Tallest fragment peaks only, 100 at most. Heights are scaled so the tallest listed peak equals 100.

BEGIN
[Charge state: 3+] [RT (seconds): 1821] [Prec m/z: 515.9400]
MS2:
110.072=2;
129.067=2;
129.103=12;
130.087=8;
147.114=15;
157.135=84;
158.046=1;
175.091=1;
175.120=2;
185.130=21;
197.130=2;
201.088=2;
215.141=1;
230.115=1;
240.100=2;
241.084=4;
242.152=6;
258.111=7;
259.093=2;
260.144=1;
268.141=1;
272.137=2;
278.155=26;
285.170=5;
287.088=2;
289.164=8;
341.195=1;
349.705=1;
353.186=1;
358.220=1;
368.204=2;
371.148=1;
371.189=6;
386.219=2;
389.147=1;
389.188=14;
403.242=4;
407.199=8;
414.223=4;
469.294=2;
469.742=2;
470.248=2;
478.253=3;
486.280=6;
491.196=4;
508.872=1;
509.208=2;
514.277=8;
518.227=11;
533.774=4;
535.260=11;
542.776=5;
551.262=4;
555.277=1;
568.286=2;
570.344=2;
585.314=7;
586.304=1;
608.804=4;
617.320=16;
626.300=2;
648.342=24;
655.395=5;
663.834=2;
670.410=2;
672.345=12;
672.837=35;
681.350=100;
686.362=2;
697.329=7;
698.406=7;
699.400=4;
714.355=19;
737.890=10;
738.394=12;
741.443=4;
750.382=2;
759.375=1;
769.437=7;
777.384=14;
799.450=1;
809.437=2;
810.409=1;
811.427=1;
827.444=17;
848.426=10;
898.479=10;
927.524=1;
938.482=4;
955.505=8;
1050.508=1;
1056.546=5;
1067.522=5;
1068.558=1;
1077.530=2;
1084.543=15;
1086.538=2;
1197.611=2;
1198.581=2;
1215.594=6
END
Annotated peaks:
mz,ion
147.114,y1
278.155,y2
407.199,y3
535.260,y4
648.342,y5
777.384,y6
848.426,y7
1077.530,y9
617.320,y10++
681.350,y11++
737.890,y12++
185.130,b2
469.294,b4
570.344,b5
698.406,b6
349.705,b6++
769.437,b7
898.479,b8
129.103,y1-H2O
130.087,y1-NH3
260.144,y2-H2O
389.188,y3-H2O
518.227,y4-NH3
759.375,y6-H2O
608.804,y10-NH3++
672.345,y11-H2O++
672.837,y11-NH3++
157.135,a2
741.443,a7
201.088,int(AE)
230.115,int(TQ)
240.100,int(QE-H2O)
242.152,int(LQ)
258.111,int(QE)
285.170,int(QR)
368.204,int(QRT-H2O)
386.219,int(QRT)
514.277,int(QRTQ)
738.394,y12++ 13C
What it could be:
  ALQRTQAEIQEMK (90%)
PTMs: none; Elemental formula: C64H112N20O22S; Precursor error: +0.1 ppm; Matched intensity: 71%; Cleavages seen: 12 of 12; From protein: Syncoilin (SYNC, Q9H7C4); Protein positions: 360-372; Taxon: Homo sapiens; Stretches of unproven order: none

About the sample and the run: In terms of species, the sample is from Homo sapiens. The digestion used trypsin. Precursor fragmentation: HCD.